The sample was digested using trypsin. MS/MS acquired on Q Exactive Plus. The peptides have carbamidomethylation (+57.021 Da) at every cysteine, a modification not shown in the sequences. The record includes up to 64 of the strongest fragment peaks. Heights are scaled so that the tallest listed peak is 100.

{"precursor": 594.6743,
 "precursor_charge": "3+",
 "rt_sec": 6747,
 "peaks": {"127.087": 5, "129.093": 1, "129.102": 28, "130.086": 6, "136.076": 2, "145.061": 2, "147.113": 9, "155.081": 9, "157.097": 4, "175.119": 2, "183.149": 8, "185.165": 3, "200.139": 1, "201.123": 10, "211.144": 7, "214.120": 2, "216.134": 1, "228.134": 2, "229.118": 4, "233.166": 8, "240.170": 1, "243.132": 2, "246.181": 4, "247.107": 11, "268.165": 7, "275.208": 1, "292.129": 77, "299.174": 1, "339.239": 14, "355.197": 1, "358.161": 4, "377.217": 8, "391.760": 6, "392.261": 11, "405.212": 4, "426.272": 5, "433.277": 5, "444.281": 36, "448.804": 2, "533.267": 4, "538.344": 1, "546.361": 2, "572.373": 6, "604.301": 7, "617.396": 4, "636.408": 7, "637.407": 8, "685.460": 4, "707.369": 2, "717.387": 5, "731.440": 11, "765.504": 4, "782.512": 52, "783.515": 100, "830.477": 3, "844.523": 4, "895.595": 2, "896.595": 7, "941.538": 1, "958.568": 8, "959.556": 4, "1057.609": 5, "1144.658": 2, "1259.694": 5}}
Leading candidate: GVGPLVDSVNINALASKK
Certainty: 99%
Mods: none | Molecular formula: C78H136N22O25 | Monoisotopic mass: 1781.0047 Da | Precursor mass error: -2.0 ppm | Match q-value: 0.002 | Specificity: one end was not made by the enzyme
Peak labels: [(129.102, "a2"), (130.086, "y1-NH3"), (147.113, "y1"), (157.097, "b2"), (214.120, "b3"), (275.208, "y2"), (433.277, "y4"), (546.361, "y5"), (617.396, "y6"), (707.369, "b8-H2O"), (731.440, "y7"), (844.523, "y8"), (941.538, "y9-NH3"), (958.568, "y9"), (1144.658, "y11"), (1259.694, "y12")]